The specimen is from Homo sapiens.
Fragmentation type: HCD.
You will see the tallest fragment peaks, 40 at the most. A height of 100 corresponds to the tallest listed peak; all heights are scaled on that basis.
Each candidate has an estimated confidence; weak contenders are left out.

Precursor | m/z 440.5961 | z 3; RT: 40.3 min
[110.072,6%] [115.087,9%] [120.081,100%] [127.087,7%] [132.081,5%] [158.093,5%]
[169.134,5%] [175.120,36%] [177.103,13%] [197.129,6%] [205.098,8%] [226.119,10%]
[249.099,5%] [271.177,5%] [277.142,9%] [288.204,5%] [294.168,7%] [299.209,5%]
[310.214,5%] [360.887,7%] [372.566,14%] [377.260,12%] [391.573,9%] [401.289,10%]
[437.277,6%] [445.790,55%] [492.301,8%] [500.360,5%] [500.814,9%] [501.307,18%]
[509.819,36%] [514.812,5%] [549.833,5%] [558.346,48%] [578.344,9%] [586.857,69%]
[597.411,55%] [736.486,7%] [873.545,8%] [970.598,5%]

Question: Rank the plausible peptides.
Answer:
- FGPQHRPVILR [0.99]

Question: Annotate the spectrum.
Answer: 110.072 (H immonium) | 120.081 (F immonium) | 158.093 (y1-NH3) | 169.134 (internal PV-CO) | 175.120 (y1) | 177.103 (a2) | 197.129 (internal PV) | 205.098 (b2) | 226.119 (internal PQ) | 271.177 (y2-NH3) | 288.204 (y2) | 294.168 (internal HR) | 299.209 (y5++) | 310.214 (internal PVI) | 372.566 (y9+++) | 377.260 (y6++) | 391.573 (y10+++) | 401.289 (y3) | 437.277 (y7-NH3++) | 445.790 (y7++) | 500.360 (y4) | 501.307 (y8-NH3++) | 509.819 (y8++) | 549.833 (y9-NH3++) | 558.346 (y9++) | 578.344 (y10-NH3++) | 586.857 (y10++) | 597.411 (y5) | 736.486 (y6-NH3) | 873.545 (y7-NH3)